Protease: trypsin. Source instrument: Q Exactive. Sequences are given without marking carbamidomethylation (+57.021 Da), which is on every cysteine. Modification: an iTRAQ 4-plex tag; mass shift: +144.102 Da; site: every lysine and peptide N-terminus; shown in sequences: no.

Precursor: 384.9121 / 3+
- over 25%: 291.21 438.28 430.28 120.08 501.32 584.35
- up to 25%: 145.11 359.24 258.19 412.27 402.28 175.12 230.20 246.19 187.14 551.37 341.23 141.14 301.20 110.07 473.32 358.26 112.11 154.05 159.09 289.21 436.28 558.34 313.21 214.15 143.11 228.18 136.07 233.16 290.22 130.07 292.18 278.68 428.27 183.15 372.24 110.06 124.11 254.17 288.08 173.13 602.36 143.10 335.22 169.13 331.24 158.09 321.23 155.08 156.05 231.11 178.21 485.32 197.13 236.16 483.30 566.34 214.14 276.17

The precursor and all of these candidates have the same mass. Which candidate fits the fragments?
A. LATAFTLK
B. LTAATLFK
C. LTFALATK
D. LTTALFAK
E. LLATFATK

Pick B, LTAATLFK.

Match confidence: 99%
Peaks accounted for: 120.08 Imm-F | 145.11 tag ion | 230.20 a(1) | 258.19 b(1) | 291.21 y(1) | 331.24 a(2) | 341.23 b(2)-H2O | 359.24 b(2) | 402.28 a(3) | 412.27 b(3)-H2O | 430.28 b(3) | 438.28 y(2) | 473.32 a(4) | 483.30 b(4)-H2O | 501.32 b(4) | 551.37 y(3) | 584.35 b(5)-H2O | 602.36 b(5)